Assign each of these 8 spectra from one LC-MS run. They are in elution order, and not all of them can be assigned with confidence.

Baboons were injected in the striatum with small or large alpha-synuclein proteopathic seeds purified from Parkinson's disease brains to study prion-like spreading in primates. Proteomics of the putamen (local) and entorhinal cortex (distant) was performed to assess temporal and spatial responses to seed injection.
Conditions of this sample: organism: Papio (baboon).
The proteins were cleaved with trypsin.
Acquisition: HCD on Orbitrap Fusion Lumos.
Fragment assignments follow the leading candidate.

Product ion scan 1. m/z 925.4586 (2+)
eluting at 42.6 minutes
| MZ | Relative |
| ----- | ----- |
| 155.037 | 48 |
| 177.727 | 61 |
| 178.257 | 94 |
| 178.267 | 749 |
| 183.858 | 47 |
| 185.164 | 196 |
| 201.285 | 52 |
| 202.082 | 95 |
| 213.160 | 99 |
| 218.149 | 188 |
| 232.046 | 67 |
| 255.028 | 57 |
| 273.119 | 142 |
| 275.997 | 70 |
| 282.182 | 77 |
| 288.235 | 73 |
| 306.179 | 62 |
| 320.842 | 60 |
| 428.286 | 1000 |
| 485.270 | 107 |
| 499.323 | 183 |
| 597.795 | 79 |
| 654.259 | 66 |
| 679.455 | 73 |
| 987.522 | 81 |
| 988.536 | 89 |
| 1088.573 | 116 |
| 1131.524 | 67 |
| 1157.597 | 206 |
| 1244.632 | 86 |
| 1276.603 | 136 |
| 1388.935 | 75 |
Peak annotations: 185.164 is a2 | 202.082 is SN internal | 213.160 is b2 | 218.149 is y2 | 282.182 is b3-H2O | 428.286 is y4 | 499.323 is y5 | 987.522 is y9 | 1088.573 is y10
Ranking: {"IVSNTSC[Carbamidomethyl]TTNC[Carbamidomethyl]LAPLAK": "probable"}
Matched intensity: 44%
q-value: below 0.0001
From protein: Glyceraldehyde-3-phosphate dehydrogenase (A0A8I5NA37)
Observed mass: 1848.903 Da
Stretches of unproven order: I1-V2, S3-C7, T9-L12, P14-L15, A16-K17

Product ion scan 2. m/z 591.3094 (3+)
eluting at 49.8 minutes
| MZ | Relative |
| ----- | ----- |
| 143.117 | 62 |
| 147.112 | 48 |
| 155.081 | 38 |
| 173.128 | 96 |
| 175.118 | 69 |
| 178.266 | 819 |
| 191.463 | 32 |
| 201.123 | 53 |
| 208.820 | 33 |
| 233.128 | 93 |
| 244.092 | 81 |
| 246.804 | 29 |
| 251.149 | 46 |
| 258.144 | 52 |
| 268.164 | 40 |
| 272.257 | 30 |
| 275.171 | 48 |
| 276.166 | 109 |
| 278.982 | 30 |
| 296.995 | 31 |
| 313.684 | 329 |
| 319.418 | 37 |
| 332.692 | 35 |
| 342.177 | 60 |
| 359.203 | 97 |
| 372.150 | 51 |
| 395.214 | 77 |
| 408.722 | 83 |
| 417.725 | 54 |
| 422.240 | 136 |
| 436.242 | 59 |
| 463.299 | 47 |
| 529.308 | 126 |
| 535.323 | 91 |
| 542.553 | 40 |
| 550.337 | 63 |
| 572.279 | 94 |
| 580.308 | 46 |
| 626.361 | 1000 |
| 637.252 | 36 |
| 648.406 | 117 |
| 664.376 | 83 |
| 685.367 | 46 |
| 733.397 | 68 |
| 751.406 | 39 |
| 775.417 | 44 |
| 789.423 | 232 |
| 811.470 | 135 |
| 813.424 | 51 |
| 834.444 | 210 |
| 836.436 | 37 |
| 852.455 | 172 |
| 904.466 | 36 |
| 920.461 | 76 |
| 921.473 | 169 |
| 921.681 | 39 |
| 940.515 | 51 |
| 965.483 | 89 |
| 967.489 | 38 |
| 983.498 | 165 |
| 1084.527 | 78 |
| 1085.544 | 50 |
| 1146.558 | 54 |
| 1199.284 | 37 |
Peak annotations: 155.081 is PG internal | 173.128 is LS-CO internal | 175.118 is y1 | 201.123 is LS internal | 251.149 is b2 | 258.144 is LSG internal | 268.164 is PGL internal | 313.684 is y6++ | 332.692 is b7++ | 342.177 is y3-NH3 | 359.203 is y3 | 395.214 is y7++ | 417.725 is b9-H2O++ | 463.299 is b4 | 529.308 is y5 | 550.337 is b5 | 626.361 is y6 | 664.376 is b7 | 733.397 is b8-H2O | 751.406 is b8 | 789.423 is y7 | 834.444 is b9-H2O | 852.455 is b9 | 920.461 is y8 | 965.483 is b10-H2O | 983.498 is b10 | 1146.558 is b11
Ranking: {"HIVLSGGSTMYPGLPSR": "confident"}
Matched intensity: 53%
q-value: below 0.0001
From protein: Actin-related protein 2 (ACTR2, A0A2I3LLE2)
Observed mass: 1770.906 Da
Stretches of unproven order: H1-I2, V3-L4, G13-L14, P15-S16

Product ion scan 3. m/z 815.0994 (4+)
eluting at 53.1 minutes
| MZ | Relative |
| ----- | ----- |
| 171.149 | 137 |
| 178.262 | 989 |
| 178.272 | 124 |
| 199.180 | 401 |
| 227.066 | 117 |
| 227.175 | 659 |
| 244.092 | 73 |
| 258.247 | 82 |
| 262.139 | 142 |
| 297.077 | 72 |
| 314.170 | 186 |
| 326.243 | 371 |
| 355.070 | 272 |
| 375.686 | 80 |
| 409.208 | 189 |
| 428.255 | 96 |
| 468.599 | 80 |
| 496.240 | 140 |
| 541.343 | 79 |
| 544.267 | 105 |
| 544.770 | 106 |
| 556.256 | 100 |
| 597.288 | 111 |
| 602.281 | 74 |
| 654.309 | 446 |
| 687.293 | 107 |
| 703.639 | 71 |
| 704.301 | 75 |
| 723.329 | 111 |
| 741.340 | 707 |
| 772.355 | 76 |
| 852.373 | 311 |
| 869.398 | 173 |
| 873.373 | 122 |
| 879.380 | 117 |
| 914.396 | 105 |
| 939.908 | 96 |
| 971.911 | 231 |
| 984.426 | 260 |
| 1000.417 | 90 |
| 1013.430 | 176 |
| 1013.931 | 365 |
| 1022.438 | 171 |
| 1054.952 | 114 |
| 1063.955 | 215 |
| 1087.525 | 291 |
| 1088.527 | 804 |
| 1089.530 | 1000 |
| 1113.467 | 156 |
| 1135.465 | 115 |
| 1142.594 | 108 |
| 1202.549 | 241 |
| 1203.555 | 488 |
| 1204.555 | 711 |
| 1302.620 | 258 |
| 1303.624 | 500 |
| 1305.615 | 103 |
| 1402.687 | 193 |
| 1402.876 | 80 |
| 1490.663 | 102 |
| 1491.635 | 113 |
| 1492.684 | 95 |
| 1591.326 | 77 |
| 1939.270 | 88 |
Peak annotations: 262.139 is y2 | 409.208 is y3 | 496.240 is y4 | 556.256 is b5 | 597.288 is y5 | 654.309 is y6 | 687.293 is b6 | 723.329 is y7-H2O | 741.340 is y7 | 852.373 is y8-NH3 | 869.398 is y8 | 873.373 is b7 | 914.396 is b15++ | 971.911 is b16++ | 984.426 is y9 | 1013.430 is b17-H2O++ | 1013.931 is b17-NH3++ | 1022.438 is b17++ | 1063.955 is b18-H2O++ | 1113.467 is y10 | 1135.465 is b9 | 1490.663 is b12
Ranking: {"M[Oxidation]TVAHMWFDNQIHEADTTEDQSGTSFDK": "probable", "MTVAHM[Oxidation]WFDNQIHEADTTEDQSGTSFDK": "unlikely"}
Positional isomers that this scan does not fully resolve.
Matched intensity: 32%
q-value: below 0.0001
From protein: Sodium/potassium-transporting ATPase subunit alpha (ATP1A3, A0A2I3LDI5)
Observed mass: 3256.368 Da
Stretches of unproven order: M1-H5, F8-D9, N10-I12, H13-A15, D27-K28

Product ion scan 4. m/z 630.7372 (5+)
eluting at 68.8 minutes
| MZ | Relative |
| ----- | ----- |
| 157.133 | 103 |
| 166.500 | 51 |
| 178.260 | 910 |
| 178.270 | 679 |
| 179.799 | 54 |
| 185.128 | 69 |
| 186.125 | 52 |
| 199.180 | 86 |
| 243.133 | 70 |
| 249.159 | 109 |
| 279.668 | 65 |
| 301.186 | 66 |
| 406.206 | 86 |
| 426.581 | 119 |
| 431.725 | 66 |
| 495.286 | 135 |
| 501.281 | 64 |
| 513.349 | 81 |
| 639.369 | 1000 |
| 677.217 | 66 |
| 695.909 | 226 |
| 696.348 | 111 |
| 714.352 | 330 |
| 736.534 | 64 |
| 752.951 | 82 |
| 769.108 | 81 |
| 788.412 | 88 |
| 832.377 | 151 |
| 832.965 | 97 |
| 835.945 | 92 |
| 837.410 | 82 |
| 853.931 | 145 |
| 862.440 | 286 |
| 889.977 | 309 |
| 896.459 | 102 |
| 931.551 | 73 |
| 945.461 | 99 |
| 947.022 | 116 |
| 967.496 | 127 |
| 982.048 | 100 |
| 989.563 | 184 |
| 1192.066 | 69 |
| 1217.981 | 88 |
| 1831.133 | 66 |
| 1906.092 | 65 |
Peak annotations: 426.581 is y11+++ | 513.349 is y4 | 639.369 is y11++ | 695.909 is y12++ | 832.377 is b9 | 889.977 is y15++ | 945.461 is b10 | 982.048 is y17++
Ranking: {"KDGNASGTTLLEALDC[Carbamidomethyl]ILPPTRPTDKPLR": "probable"}
Matched intensity: 29%
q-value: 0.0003
Observed mass: 3148.650 Da
Stretches of unproven order: K1-T9, L11-E12, A13-L14, D15-I17, P19-D25, K26-R29

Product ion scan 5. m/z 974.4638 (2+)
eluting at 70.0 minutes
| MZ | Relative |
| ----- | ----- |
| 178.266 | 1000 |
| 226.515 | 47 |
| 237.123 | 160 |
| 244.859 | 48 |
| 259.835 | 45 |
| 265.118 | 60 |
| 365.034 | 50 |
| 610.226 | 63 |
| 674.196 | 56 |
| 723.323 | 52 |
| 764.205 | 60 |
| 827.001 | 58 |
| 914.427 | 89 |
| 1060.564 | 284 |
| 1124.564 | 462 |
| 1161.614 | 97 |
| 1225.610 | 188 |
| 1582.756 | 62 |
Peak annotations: 237.123 is a2 | 265.118 is b2 | 610.226 is b5 | 723.323 is b6 | 914.427 is y8 | 1060.564 is y10-CH4SO | 1124.564 is y10 | 1161.614 is y11-CH4SO | 1225.610 is y11 | 1582.756 is y14
Ranking: {"TYTDELTPIESAM[Oxidation]SVFK": "probable"}
Matched intensity: 53%
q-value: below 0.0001
From protein: NADH dehydrogenase [ubiquinone] iron-sulfur protein 3, mitochondrial (NDUFS3, A0A096MXZ0)
Observed mass: 1946.913 Da
Stretches of unproven order: T1-Y2, D4-E5, P8-I9, E10-K17

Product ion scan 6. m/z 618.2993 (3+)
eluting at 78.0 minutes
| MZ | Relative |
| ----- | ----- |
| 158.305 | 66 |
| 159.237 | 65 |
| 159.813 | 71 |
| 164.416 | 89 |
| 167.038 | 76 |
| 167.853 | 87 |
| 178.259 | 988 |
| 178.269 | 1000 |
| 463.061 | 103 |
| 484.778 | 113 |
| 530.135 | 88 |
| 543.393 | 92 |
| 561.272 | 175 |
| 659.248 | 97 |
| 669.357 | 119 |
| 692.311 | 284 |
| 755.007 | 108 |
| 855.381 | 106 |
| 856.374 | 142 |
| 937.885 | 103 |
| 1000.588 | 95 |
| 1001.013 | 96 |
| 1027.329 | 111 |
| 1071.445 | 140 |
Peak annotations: 561.272 is y5 | 669.357 is b6 | 692.311 is y6 | 855.381 is y7 | 1071.445 is y9
Ranking: {"QALQDLLSEYMNNTGR": "probable"}
Matched intensity: 19%
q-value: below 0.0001
From protein: Catenin alpha-2 (CTNNA2, A0A2I3M703)
Observed mass: 1851.876 Da
Stretches of unproven order: Q1-L6, S8-E9, N12-R16

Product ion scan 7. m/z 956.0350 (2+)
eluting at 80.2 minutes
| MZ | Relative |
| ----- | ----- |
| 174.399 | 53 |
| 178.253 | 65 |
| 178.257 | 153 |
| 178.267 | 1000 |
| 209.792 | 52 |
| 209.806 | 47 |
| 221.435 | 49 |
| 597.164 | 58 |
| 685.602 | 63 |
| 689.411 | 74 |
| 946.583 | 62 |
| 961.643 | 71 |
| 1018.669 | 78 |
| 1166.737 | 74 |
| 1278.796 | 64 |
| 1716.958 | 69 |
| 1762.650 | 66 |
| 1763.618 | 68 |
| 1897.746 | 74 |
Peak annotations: 961.643 is y9 | 1018.669 is y10 | 1278.796 is y12
Ranking: {"VM[Oxidation]QEEIFGPVLPIVPVK": "possible"}
Observed mass: 1910.055 Da

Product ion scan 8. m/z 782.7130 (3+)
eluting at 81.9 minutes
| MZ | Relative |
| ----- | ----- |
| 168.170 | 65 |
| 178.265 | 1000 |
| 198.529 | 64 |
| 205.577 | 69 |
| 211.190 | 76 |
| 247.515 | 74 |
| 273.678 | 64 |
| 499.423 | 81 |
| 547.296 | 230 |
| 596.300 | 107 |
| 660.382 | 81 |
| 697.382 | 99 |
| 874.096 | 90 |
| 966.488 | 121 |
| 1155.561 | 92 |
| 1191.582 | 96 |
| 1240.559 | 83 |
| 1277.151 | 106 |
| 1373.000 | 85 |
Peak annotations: 547.296 is y5 | 596.300 is y11++ | 660.382 is y6 | 697.382 is b6 | 1155.561 is b10 | 1191.582 is y11
Ranking: {"QLENVLDDLDPESAM[Oxidation]LPAGFR": "possible"}
Observed mass: 2345.117 Da